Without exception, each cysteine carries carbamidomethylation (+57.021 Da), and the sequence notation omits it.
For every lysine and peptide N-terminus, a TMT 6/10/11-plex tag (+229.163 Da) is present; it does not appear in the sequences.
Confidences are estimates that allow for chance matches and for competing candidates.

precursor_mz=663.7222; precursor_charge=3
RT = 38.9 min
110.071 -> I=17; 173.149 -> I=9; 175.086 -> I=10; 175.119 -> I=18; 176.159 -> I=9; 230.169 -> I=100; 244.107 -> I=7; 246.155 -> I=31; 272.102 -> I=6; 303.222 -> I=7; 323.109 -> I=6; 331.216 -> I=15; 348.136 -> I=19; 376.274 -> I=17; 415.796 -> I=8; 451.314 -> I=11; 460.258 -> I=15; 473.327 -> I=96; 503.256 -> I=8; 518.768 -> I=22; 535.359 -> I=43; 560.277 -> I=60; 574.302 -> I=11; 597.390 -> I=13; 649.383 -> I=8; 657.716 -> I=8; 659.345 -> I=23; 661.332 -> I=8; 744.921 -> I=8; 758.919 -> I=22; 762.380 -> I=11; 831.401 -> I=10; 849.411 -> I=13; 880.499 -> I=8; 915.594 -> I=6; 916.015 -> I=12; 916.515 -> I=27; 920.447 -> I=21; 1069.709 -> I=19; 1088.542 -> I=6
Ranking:
#1 TENSTSAPAAKPK (prob. 99%)
Bonds covered: 11 of 12
Neutral mass: 1988.145 Da
Ions assigned: {"230.169": "tag ion", "303.222": "a1", "331.216": "b1", "376.274": "y1", "415.796": "y3^2", "451.314": "y4^2", "460.258": "b2", "473.327": "y2", "535.359": "y6^2", "574.302": "b3", "597.390": "int(PAAK)", "657.716": "prec-H2O^3", "661.332": "b4", "758.919": "b11^2", "762.380": "b5", "831.401": "b6-H2O", "849.411": "b6", "920.447": "b7", "1069.709": "y6", "1088.542": "b9"}

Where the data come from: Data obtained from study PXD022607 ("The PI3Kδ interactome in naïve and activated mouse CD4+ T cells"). Organism: Mus musculus. Conditions of this sample: material: CD4+ T cell blasts; extract: streptavidin affinity purification; mixed: p110δ-AviTag vs control pull-down, unstimulated vs TCR-stimulated. The protease used was trypsin. Instrument: Q Exactive Plus; fragmentation: HCD.